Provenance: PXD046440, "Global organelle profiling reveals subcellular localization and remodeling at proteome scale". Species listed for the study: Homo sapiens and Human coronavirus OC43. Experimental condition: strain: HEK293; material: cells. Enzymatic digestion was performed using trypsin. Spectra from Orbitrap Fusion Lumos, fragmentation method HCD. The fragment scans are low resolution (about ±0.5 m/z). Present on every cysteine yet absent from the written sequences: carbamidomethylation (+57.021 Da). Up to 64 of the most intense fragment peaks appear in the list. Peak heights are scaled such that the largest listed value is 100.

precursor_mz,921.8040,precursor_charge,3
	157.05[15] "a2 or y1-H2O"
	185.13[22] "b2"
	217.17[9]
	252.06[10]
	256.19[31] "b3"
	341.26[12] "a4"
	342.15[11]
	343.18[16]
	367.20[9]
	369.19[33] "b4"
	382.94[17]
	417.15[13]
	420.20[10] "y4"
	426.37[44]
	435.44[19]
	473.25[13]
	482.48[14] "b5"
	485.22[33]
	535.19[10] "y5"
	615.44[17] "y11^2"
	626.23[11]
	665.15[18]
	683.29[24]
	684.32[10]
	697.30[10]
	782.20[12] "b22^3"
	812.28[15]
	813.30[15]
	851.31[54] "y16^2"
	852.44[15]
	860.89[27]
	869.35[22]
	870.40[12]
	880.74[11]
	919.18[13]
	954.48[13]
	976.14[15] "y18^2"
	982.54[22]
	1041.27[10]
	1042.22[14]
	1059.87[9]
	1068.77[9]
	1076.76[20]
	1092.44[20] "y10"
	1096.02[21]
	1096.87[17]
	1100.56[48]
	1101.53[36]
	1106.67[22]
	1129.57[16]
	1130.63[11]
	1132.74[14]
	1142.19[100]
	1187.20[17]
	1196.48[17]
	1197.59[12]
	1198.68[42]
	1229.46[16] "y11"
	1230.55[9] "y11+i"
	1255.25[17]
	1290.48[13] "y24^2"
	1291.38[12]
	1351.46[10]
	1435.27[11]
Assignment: AIALIAEMIHTASLVHDDVIDDASSR
Chance of being right: 0.99
Modifications: none | Formula: C118H195N33O41S | Mass error: -0.3 ppm | Share of listed intensity explained: 25% | Stretches of unproven order: A1-I2, A6-M8, I9-H10, T11-V15, D17-D21, A23-R26